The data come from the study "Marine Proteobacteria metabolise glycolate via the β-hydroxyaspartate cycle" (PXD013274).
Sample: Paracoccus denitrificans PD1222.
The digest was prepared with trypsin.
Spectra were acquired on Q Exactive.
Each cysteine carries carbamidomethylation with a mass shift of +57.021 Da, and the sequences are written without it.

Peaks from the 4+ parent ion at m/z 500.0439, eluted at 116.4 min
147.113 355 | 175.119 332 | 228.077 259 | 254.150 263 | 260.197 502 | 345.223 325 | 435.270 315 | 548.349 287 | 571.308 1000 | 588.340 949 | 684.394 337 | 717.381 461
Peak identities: y1 = 147.113, y2 = 260.197, b5 = 571.308, y5 = 588.340, b6 = 684.394, y6 = 717.381
Best match: KLAEEIVGLTLLEAQELK - 90%
Mods: none; Precursor mass error: +0.4 ppm; Bond coverage: 6 of 17; Observed mass: 1996.146 Da; Order not shown by the fragments: K1-E5, V7-L12, A14-E16